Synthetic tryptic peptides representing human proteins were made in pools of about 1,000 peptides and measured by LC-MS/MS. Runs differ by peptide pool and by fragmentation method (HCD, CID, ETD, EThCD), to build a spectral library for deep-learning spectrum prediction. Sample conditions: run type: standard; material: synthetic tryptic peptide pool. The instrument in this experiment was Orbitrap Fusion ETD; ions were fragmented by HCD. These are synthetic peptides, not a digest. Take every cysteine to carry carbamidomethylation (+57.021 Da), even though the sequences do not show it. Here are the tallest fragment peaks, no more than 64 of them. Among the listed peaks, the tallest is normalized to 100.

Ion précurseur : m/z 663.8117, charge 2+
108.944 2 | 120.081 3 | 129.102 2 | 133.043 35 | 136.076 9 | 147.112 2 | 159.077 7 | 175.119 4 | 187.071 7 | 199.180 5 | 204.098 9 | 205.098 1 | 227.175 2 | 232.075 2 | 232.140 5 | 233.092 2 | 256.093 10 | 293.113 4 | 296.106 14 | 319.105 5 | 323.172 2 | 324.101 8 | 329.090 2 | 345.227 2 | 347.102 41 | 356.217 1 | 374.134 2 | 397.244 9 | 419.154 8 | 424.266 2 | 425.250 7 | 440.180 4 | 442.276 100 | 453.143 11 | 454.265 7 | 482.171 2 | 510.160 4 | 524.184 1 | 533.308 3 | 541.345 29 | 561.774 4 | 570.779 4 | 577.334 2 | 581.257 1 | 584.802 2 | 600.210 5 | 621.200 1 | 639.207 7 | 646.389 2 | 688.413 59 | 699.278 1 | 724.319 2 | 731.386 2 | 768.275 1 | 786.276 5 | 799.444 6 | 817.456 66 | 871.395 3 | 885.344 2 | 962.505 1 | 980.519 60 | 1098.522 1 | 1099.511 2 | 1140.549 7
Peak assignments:
120.08 → F immonium
133.04 → C(cam) immonium
136.08 → Y immonium
159.08 → a_2
175.12 → y_1
187.07 → b_2
232.08 → internal AC
232.14 → y_2
293.11 → internal YE
296.11 → internal CY-CO
319.11 → a_3
324.10 → internal CY
329.09 → b_3-H2O
345.23 → y_3
347.10 → b_3
424.27 → y_4-H2O
425.25 → y_4-NH3
440.18 → internal YEF
442.28 → y_4
453.14 → internal CYE
482.17 → a_4
510.16 → b_4
524.18 → internal ACYE
541.35 → y_5
561.77 → y_9-H2O²⁺
570.78 → y_9²⁺
600.21 → internal CYEF
621.20 → b_5-H2O
639.21 → b_5
688.41 → y_6
786.28 → b_6
799.44 → y_7-H2O
817.46 → y_7
885.34 → b_7
962.51 → y_8-H2O
980.52 → y_8
1140.55 → y_9
Leading candidate: DACYEFVPLGR
Certainty: 0.99
PTMs: only the fixed ones | Intensity explained: 86% | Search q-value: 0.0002